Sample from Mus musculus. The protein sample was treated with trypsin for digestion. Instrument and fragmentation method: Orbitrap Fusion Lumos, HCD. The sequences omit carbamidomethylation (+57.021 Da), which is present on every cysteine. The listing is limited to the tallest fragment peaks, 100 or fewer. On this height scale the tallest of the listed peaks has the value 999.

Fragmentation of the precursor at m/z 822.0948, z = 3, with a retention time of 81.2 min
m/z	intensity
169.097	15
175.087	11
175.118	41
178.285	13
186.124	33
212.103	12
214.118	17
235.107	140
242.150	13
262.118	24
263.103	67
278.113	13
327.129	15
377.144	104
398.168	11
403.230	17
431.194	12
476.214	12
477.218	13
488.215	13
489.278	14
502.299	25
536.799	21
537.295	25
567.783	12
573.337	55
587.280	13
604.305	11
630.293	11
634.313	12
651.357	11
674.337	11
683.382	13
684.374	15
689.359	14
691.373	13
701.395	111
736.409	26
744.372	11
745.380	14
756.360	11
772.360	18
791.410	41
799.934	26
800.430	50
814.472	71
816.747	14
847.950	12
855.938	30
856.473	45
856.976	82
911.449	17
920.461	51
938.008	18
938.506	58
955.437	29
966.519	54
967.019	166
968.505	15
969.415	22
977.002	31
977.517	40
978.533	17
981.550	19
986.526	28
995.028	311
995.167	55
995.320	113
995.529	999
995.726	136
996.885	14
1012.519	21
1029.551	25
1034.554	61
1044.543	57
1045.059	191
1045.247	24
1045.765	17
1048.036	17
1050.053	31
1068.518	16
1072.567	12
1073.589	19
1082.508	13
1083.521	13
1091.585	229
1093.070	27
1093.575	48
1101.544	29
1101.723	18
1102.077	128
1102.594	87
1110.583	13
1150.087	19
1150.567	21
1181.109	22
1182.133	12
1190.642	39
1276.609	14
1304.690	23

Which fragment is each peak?
y1	175.118
VGG internal	214.118
a2	235.107
b2	263.103
GGY internal	278.113
b3	377.144
b4	476.214
y4	489.278
y9 2+	536.799
y6	689.359
y12-H2O 2+	691.373
y14-NH3 2+	791.410
y14 2+	799.934
y14 2+ M+1	800.430
y15 2+	856.473
y15 2+ M+1	856.976
y16 2+	938.008
y17 2+	966.519
y18-NH3 2+	986.526
y18 2+	995.028

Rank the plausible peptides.
* DFNVGGYIQAVLDRNLAENISR (confidence 99%)

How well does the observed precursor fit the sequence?
theoretical_mz=822.0908; error=+4.8 ppm.